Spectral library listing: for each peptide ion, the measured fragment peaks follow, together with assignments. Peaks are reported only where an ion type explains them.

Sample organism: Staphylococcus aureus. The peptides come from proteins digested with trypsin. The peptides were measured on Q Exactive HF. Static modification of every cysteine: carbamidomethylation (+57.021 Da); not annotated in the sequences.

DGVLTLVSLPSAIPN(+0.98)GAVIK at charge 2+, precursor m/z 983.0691
- Mz=699.404 RelativeIntensity=100 assignment=y7
- Mz=1067.609 RelativeIntensity=34 assignment=y11
- Mz=468.245 RelativeIntensity=28 assignment=b5-H2O
- Mz=487.324 RelativeIntensity=27 assignment=y5
- Mz=440.215 RelativeIntensity=26 assignment=internal PN(+0.98)GAV
- Mz=272.124 RelativeIntensity=21 assignment=b3
- Mz=553.296 RelativeIntensity=19 assignment=internal PN(+0.98)GAVI
- Mz=581.330 RelativeIntensity=18 assignment=b6-H2O
- Mz=602.350 RelativeIntensity=11 assignment=y6
- Mz=341.146 RelativeIntensity=10 assignment=internal PN(+0.98)GA
- Mz=215.139 RelativeIntensity=10 assignment=internal LT
- Mz=486.256 RelativeIntensity=9 assignment=b5
- Mz=341.218 RelativeIntensity=9 assignment=internal GAVI
- Mz=256.129 RelativeIntensity=9 assignment=internal PSA
- Mz=385.208 RelativeIntensity=8 assignment=b4
- Mz=525.304 RelativeIntensity=8 assignment=y11-H2O++
- Mz=260.197 RelativeIntensity=7 assignment=y2
- Mz=369.213 RelativeIntensity=7 assignment=internal LPSA
- Mz=599.340 RelativeIntensity=7 assignment=b6
- Mz=1267.726 RelativeIntensity=6 assignment=y13
- Mz=238.119 RelativeIntensity=5 assignment=internal PSA-H2O
- Mz=244.129 RelativeIntensity=5 assignment=a3
- Mz=228.134 RelativeIntensity=5 assignment=internal GAV
- Mz=197.129 RelativeIntensity=4 assignment=internal LT-H2O
- Mz=680.398 RelativeIntensity=4 assignment=b7-H2O
- Mz=187.144 RelativeIntensity=4 assignment=internal LT-CO
- Mz=812.488 RelativeIntensity=4 assignment=y8
- Mz=147.113 RelativeIntensity=4 assignment=y1
- Mz=767.428 RelativeIntensity=4 assignment=b8-H2O
- Mz=270.108 RelativeIntensity=4 assignment=internal PN(+0.98)G
- Mz=359.265 RelativeIntensity=3 assignment=y3
- Mz=1049.601 RelativeIntensity=3 assignment=y11-H2O
- Mz=1180.693 RelativeIntensity=3 assignment=y12
- Mz=698.408 RelativeIntensity=3 assignment=b7
- Mz=343.162 RelativeIntensity=3 assignment=internal N(+0.98)GAV
- Mz=458.261 RelativeIntensity=3 assignment=a5
- Mz=270.181 RelativeIntensity=3 assignment=internal GVL
- Mz=430.302 RelativeIntensity=3 assignment=y4
Estimated confidence: 0.99

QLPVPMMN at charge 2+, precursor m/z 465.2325
- Mz=133.061 RelativeIntensity=100 assignment=y1
- Mz=104.053 RelativeIntensity=61 assignment=immonium M
- Mz=70.066 RelativeIntensity=43 assignment=immonium P
- Mz=229.101 RelativeIntensity=42 assignment=internal PM
- Mz=86.097 RelativeIntensity=42 assignment=immonium L/I
- Mz=197.128 RelativeIntensity=35 assignment=internal PV
- Mz=169.134 RelativeIntensity=30 assignment=internal PV-CO
- Mz=201.106 RelativeIntensity=28 assignment=internal PM-CO
- Mz=214.155 RelativeIntensity=28 assignment=a2
- Mz=87.056 RelativeIntensity=24 assignment=immonium N
- Mz=264.101 RelativeIntensity=18 assignment=y2
- Mz=224.139 RelativeIntensity=16 assignment=b2-H2O
- Mz=339.203 RelativeIntensity=16 assignment=b3
- Mz=420.260 RelativeIntensity=13 assignment=b4-H2O
- Mz=242.150 RelativeIntensity=12 assignment=b2
- Mz=322.176 RelativeIntensity=11 assignment=b3-NH3
- Mz=294.181 RelativeIntensity=10 assignment=internal PVP
- Mz=247.074 RelativeIntensity=8 assignment=y2-NH3
- Mz=438.271 RelativeIntensity=7 assignment=b4
- Mz=72.081 RelativeIntensity=7 assignment=immonium V
- Mz=425.220 RelativeIntensity=7 assignment=internal PVPM
- Mz=360.141 RelativeIntensity=6 assignment=internal PMM
- Mz=84.045 RelativeIntensity=6 assignment=immonium Q-NH3
- Mz=321.193 RelativeIntensity=4 assignment=b3-H2O
- Mz=492.195 RelativeIntensity=4 assignment=y4
- Mz=116.034 RelativeIntensity=4 assignment=y1-NH3
- Mz=263.088 RelativeIntensity=4 assignment=internal MM
- Mz=101.071 RelativeIntensity=4 assignment=a1
- Mz=235.094 RelativeIntensity=3 assignment=internal MM-CO
- Mz=475.168 RelativeIntensity=3 assignment=y4-NH3
- Mz=225.123 RelativeIntensity=2 assignment=b2-NH3
Estimated confidence: 0.98